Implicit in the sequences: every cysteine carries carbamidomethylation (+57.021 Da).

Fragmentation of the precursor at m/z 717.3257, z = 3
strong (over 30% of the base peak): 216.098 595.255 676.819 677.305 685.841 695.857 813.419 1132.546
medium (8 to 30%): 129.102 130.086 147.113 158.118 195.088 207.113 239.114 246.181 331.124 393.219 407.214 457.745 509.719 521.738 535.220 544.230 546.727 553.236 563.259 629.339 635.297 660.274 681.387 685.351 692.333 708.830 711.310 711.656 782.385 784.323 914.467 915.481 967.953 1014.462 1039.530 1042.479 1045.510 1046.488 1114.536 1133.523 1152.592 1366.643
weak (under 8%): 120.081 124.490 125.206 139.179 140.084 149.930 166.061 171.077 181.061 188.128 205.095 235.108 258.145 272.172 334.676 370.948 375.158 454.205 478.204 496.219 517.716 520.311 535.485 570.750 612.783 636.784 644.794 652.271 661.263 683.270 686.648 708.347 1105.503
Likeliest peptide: SQDSQHTPHSMTPSNATAPR
Est. probability: 0.99
Modified residues: none
Molecular formula: C86H136N30O33S
Calculated monoisotopic mass: 2148.9607 Da
Error: -2.5 ppm
Bond coverage: 11 of 19
Protein: B-cell CLL/lymphoma 9 protein (BCL9, O00512)
Position in protein: 133-152
Protein's organism: Homo sapiens
Residues whose order the peaks leave open: S1-Q2, S4-H6, P13-S14, N15-A18, P19-R20
Labelled peaks: b2 216.098; y2 272.172; b3 331.124; y8++ 407.214; internal-SQHT 454.205; y9++ 457.745; b9++ 509.719; b10-H2O++ 544.230; b10++ 553.236; y6 629.339; y12++ 635.297; b12-H2O++ 660.274; b6 683.270; precursor-NH3+++ 711.656; b7 784.323; y8 813.419; y9 914.467; y18++ 967.953; y10 1045.510; y11-H2O 1114.536; y11 1132.546; y13 1366.643

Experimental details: The sample is from Homo sapiens. The sample: run type: fraction series; strain: HEK293; material: cells; dose: 250 µg peptide; fraction: 06. Enzyme: trypsin. Precursor fragmentation: HCD.